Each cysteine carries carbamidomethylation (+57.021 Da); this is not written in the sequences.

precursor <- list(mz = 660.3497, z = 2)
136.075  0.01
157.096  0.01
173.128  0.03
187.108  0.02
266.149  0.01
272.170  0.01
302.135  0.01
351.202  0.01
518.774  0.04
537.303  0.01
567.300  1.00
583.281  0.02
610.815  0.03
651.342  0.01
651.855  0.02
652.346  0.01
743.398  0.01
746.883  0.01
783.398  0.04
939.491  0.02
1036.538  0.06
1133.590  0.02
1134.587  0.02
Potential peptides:
* VSPPGVSIASYSR [near certain, 99%]
Mods: none | Formula: C58H94N16O19 | Precursor mass error: -2.5 ppm | Explained intensity: 92% | Cleavages seen: 6 of 12 | Protein match: Ly6/PLAUR domain-containing protein 4 (LYPD4, Q6UWN0) | Position in protein: 96-108 | Measured neutral mass: 1318.685 Da | Order taken from the database: G5-V6, S7-I8, A9-R13
Peak assignments:
567.300 y11^2
1036.538 y10
783.398 y7
518.774 y10^2
610.815 y12^2
1134.587 y11 isotope
1133.590 y11
583.281 y5
187.108 b2
939.491 y9
266.149 b3-H2O
351.202 int. PPGV
651.342 p-H2O^2
136.075 imm. Y
537.303 b6
157.096 int. GV

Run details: Taxonomy: Homo sapiens. The experiment used HCD for fragmentation.